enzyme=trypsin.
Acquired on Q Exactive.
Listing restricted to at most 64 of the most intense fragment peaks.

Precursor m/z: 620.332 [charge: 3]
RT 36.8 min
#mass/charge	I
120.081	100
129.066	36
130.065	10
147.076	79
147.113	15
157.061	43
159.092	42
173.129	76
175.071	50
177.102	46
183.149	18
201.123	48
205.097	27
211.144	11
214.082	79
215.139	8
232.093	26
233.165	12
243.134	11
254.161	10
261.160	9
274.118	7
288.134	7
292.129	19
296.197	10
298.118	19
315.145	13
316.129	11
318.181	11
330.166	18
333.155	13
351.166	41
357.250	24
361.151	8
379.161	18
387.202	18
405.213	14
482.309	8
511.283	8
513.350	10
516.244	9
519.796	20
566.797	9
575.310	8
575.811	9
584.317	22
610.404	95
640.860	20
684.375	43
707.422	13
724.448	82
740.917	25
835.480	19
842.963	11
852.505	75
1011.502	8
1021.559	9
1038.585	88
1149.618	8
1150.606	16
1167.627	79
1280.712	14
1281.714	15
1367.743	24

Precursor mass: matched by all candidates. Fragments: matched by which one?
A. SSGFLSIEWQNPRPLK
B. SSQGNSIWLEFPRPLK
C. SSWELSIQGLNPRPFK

Choice A (SSGFLSIEWQNPRPLK). Matched b and y fragment ions: 19 for A, 6 for B and 4 for C.

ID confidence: very strong
Fragment ions: 147.113 [y1], 357.250 [y3], 513.350 [y4], 610.404 [y5], 724.448 [y6], 852.505 [y7], 1038.585 [y8], 519.796 [y8++], 1167.627 [y9], 584.317 [y9++], 1280.712 [y10], 640.860 [y10++], 1367.743 [y11], 684.375 [y11++], 740.917 [y12++], 842.963 [y14++], 175.071 [b2], 232.093 [b3], 379.161 [b4], 707.422 [y6-NH3], 835.480 [y7-NH3], 1021.559 [y8-NH3], 511.283 [y8-NH3++], 1149.618 [y9-H2O], 1150.606 [y9-NH3], 575.310 [y9-H2O++], 157.061 [b2-H2O], 214.082 [b3-H2O], 361.151 [b4-H2O], 147.076 [a2], 351.166 [a4], 173.129 [internal LS-CO], 177.102 [internal GF-CO], 183.149 [internal PL-CO], 201.123 [internal LS], 205.097 [internal GF], 211.144 [internal PL], 215.139 [internal IE-CO], 233.165 [internal FL-CO], 243.134 [internal IE], 254.161 [internal PR], 261.160 [internal FL], 274.118 [internal SGF-H2O], 288.134 [internal EW-CO], 292.129 [internal SGF], 298.118 [internal EW-H2O], 315.145 [internal WQ], 316.129 [internal EW], 318.181 [internal GFL], 330.166 [internal SIE], 405.213 [internal SGFL], 516.244 [internal SIEW], 120.081 [imm(F)], 159.092 [imm(W)], 575.811 [y9-H2O++ isotope], 1281.714 [y10 isotope]